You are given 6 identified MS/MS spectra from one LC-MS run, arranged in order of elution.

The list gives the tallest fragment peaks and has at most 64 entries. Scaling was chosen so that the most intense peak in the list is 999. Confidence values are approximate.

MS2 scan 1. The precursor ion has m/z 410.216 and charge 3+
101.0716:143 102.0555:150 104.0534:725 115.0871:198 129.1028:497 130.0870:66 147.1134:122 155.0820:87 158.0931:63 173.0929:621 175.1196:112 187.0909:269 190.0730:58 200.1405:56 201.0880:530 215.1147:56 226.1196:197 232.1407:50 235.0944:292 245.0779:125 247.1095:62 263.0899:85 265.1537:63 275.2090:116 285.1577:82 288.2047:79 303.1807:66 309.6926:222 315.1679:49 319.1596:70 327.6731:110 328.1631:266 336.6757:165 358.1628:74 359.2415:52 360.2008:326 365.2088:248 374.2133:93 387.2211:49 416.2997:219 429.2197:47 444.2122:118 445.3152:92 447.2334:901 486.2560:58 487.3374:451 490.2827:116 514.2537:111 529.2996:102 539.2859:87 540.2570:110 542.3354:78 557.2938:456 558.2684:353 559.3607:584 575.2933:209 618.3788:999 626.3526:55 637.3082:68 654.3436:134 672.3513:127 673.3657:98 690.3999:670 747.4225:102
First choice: AKDELPQSGAGR
Est. probability: 0.99
Modified residues: none
Assigned peaks:
- 101.0716: Q immonium
- 102.0555: E immonium
- 158.0931: y1-NH3
- 175.1196: y1
- 200.1405: b2
- 215.1147: y2-NH3
- 232.1407: y2
- 303.1807: y3
- 315.1679: b3
- 319.1596: b6-NH3²⁺
- 327.6731: b6²⁺
- 328.1631: y7-NH3²⁺
- 336.6757: y7²⁺
- 358.1628: internal-DEL
- 360.2008: y4
- 429.2197: y5-H2O
- 444.2122: b4
- 447.2334: y5
- 486.2560: internal-KDEL
- 529.2996: a5
- 539.2859: b5-H2O
- 557.2938: b5
- 558.2684: y6-NH3
- 575.2933: y6
- 626.3526: a6
- 654.3436: b6
- 672.3513: y7

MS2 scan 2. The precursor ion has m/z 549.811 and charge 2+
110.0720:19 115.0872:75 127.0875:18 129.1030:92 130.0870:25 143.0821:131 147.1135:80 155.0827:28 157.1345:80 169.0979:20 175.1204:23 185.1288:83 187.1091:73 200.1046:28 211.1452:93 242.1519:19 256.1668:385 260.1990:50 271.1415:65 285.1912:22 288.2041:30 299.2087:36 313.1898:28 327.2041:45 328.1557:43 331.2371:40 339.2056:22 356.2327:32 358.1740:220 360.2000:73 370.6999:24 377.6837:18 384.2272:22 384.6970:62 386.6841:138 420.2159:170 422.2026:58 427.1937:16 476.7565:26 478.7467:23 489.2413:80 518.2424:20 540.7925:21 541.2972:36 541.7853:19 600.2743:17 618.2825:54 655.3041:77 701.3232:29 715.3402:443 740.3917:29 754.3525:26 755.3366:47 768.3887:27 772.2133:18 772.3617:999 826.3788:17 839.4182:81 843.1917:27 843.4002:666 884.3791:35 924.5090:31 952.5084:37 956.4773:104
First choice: TRMEHIALK
Est. probability: 0.90
Modified residues: none
Assigned peaks:
- 110.0720: H immonium
- 129.1030: y1-H2O
- 130.0870: y1-NH3
- 147.1135: y1
- 260.1990: y2
- 328.1557: b5²⁺
- 331.2371: y3
- 384.6970: b6²⁺
- 420.2159: b7²⁺
- 476.7565: b8²⁺
- 518.2424: b4
- 541.2972: p-NH3²⁺
- 655.3041: b5
- 740.3917: a6
- 768.3887: b6
- 839.4182: b7
- 924.5090: a8
- 952.5084: b8

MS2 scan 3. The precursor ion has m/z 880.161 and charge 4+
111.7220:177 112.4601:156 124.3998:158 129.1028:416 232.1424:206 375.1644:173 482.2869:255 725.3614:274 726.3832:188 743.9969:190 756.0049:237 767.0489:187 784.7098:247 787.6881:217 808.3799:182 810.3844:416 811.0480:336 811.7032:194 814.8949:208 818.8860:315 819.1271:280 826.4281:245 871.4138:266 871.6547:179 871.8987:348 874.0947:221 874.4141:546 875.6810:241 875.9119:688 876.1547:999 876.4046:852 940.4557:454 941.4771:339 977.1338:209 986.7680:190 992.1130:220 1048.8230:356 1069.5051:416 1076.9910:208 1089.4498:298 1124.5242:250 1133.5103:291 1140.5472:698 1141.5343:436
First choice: MDKGLDENADQRFDKNADSNLAENTNEHLGR
Est. probability: 0.90
Modified residues: none
Assigned peaks:
- 232.1424: y2
- 375.1644: b3
- 482.2869: y4
- 725.3614: y6
- 810.3844: y21³⁺
- 826.4281: y7
- 875.9119: p-NH3⁴⁺
- 940.4557: y8
- 1069.5051: y9
- 1089.4498: b10
- 1140.5472: y10

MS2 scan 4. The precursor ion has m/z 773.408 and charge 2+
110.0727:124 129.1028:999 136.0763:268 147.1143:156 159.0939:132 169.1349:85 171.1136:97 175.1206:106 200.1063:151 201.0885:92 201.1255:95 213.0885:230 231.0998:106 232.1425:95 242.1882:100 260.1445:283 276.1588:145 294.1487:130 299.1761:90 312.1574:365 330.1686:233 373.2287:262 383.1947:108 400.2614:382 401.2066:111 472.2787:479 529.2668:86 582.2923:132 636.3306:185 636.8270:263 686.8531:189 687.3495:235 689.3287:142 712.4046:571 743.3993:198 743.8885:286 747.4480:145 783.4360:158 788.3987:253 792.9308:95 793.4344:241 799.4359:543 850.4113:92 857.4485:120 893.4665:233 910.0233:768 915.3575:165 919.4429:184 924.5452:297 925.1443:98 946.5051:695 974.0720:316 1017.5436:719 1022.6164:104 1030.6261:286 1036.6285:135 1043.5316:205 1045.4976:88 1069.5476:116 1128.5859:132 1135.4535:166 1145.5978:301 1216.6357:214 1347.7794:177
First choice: ETVAQAFSPTNPGVK
Est. probability: 0.99
Modified residues: none
Assigned peaks:
- 129.1028: y1-H2O
- 147.1143: y1
- 213.0885: b2-H2O
- 231.0998: b2
- 299.1761: internal-VAQ
- 312.1574: b3-H2O
- 330.1686: b3
- 383.1947: b4-H2O
- 400.2614: y4
- 401.2066: b4
- 529.2668: b5
- 582.2923: b6-H2O
- 712.4046: y7
- 799.4359: y8
- 946.5051: y9
- 1017.5436: y10
- 1128.5859: y11-NH3
- 1145.5978: y11
- 1216.6357: y12

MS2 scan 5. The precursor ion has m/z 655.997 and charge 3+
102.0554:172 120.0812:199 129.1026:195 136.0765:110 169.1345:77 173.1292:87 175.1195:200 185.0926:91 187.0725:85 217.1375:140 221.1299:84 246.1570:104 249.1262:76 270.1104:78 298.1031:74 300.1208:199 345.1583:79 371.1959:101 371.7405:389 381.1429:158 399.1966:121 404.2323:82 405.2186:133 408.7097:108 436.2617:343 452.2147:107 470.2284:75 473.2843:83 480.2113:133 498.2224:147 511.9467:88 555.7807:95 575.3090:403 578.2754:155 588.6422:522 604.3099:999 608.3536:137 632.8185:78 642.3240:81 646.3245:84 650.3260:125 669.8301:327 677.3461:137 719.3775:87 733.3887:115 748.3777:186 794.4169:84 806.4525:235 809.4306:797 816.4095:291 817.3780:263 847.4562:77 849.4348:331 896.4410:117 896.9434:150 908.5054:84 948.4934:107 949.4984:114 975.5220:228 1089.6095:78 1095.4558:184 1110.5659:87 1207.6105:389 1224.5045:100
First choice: SDTERIDYDEIRNLAR
Est. probability: 0.90
Modified residues: none
Assigned peaks:
- 102.0554: E immonium
- 136.0765: Y immonium
- 175.1195: y1
- 246.1570: y2
- 371.7405: y6²⁺
- 436.2617: y7²⁺
- 473.2843: y4
- 575.3090: y9²⁺
- 588.6422: y14³⁺
- 632.8185: y10²⁺
- 650.3260: p-NH3³⁺
- 817.3780: b7
- 896.4410: b15²⁺
- 896.9434: b15²⁺ isotope
- 1095.4558: b9
- 1224.5045: b10
Further peaks fit a co-eluting peptide: KIFSQELEIAPTPLHNK/3 at m/z 655.70, with y5 608.3536, b6 733.3887, y7 806.4525, b8 975.5220

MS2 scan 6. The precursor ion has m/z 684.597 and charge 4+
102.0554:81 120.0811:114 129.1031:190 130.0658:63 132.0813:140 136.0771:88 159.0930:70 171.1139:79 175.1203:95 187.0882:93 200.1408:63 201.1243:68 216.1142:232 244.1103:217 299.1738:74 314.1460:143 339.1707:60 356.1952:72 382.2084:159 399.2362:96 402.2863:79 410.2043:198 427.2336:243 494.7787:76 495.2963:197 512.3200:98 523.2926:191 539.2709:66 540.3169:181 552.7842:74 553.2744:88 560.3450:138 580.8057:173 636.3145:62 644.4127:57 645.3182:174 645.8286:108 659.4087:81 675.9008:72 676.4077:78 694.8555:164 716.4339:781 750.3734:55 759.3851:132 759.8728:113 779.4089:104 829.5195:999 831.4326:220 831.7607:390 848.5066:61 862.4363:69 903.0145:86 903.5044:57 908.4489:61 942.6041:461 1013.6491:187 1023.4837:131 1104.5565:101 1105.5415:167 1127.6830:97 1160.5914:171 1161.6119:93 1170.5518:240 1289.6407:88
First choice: GWGAFREPGFLEVEGDTDQLEKVR
Est. probability: 0.90
Modified residues: none
Assigned peaks:
- 102.0554: E immonium
- 120.0811: F immonium
- 159.0930: W immonium
- 175.1203: y1
- 216.1142: a2
- 244.1103: b2
- 402.2863: y3
- 494.7787: y8²⁺
- 553.2744: b10²⁺
- 580.8057: y10²⁺
- 636.3145: y11-H2O²⁺
- 644.4127: y5
- 645.3182: y11²⁺
- 694.8555: y12²⁺
- 750.3734: y13-H2O²⁺
- 759.3851: y13²⁺
- 831.4326: y22³⁺
- 831.7607: y22³⁺ isotope
- 1105.5415: b10
- 1160.5914: y10
- 1289.6407: y11
Further peaks fit a co-eluting peptide: LGANAILGVSLAAAK/2 at m/z 684.92, with b2 171.1139, b4 356.1952, b5 427.2336, b6 540.3169, y6 560.3450, y8 716.4339, y9 829.5195, y10 942.6041, y11 1013.6491, y12 1127.6830

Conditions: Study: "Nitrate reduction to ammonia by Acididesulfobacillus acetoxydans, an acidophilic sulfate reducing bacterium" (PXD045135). Organism of origin: Acididesulfobacillus acetoxydans. Conditions of this sample: strain: DSM 29876; material: cells; medium: anoxic basal medium with glycerol and yeast extract; time: mid-exponential phase; treatment: nitrate as electron acceptor (20 mM nitrate). The digest was prepared with trypsin. Instrument: Orbitrap Exploris 480; fragmentation: HCD.